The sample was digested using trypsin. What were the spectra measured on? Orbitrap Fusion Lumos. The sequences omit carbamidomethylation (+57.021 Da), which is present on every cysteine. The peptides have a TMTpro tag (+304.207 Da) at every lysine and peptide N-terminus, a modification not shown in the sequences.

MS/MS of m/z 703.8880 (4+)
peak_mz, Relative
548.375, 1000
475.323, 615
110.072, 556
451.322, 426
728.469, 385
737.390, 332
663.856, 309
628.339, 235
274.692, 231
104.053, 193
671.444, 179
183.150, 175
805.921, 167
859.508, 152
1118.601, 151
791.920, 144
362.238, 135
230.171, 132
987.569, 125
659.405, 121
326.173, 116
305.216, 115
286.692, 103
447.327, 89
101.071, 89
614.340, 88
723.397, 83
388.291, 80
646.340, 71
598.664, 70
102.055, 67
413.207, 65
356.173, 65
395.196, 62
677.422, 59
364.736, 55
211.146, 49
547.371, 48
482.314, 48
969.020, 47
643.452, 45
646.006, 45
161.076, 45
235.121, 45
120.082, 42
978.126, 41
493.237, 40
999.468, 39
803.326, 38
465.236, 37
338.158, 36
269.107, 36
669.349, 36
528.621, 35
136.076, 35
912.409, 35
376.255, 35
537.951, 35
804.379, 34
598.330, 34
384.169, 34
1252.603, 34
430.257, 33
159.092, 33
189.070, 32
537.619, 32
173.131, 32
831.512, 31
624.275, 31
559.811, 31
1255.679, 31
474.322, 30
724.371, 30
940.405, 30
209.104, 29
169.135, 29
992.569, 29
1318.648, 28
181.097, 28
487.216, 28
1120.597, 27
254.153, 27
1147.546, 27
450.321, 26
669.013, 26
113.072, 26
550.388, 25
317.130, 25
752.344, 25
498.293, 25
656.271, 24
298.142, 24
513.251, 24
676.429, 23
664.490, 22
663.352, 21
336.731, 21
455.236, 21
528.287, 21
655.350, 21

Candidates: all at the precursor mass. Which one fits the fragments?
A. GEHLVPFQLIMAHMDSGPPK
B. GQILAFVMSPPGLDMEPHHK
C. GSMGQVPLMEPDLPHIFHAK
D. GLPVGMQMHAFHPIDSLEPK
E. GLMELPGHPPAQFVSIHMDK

Answer: D

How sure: 0.99
Peak labels:
ion	m/z
Q immonium	101.07
E immonium	102.06
M immonium	104.05
H immonium	110.07
F immonium	120.08
int GM-28	161.08
int LP-28	183.15
int GM	189.07
int HA	209.10
int LP	211.15
int HP	235.12
int PVG	254.15
int MH	269.11
y2^2	274.69
cleaved tag	305.22
int GMQ	317.13
int PID	326.17
int HAF	356.17
b1	362.24
int PIDS	413.21
a2	447.33
y1	451.32
b2	475.32
int MHAF	487.22
int HAFH	493.24
int PVGMQ	513.25
b12^3	537.62
b12^3 iso1	537.95
y2	548.38
b9^2	628.34
a4	643.45
b15^3	646.01
b15^3 iso1	646.34
b10-17^2	655.35
y3-18	659.41
b10^2	663.86
b4	671.44
y3	677.42
b5	728.47
b11^2	737.39
b12^2	805.92
a6	831.51
b6	859.51
b7	987.57
y6	992.57
b8	1118.60
b9	1255.68